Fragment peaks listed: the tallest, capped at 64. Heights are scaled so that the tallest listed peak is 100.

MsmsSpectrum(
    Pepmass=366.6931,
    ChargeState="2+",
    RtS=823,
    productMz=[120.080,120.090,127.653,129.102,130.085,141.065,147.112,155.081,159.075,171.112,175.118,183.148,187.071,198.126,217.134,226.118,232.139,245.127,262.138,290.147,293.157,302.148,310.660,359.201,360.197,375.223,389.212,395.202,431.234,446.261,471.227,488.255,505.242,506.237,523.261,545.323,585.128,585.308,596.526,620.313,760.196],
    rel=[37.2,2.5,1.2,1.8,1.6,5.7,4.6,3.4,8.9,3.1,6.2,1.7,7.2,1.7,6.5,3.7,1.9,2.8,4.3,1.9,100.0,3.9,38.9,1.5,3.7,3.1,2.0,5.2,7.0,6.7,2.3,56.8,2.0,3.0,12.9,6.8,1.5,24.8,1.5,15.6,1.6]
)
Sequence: FPGAQGR (99%)
Modifications: none
Mass error: +0.2 ppm
Protein match: RRM domain-containing protein (sqd-1, Q4W5P0)
Residues: 192-198
Taxon: Caenorhabditis elegans
Order not fixed by the main ion series: none
Labelled peaks: F immonium 120.08 | int PG 155.08 | y1 175.12 | a2 217.13 | int PGA 226.12 | y2 232.14 | b2 245.13 | y6^2 293.16 | b3 302.15 | y3 360.20 | y4 431.23 | y5-NH3 471.23 | y5 488.26 | y6 585.31

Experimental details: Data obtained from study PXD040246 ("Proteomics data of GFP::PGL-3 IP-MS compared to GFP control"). The material is from Caenorhabditis elegans. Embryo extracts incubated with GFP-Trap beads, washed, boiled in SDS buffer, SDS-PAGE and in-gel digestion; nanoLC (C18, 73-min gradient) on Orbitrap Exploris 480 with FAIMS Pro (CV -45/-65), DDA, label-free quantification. Conditions of this sample: material: embryos; treatment: heat stress (26 °C); extract: GFP-Trap immunoprecipitation. Protease used: trypsin. MS2 spectra: HCD, acquired on Orbitrap Exploris 480.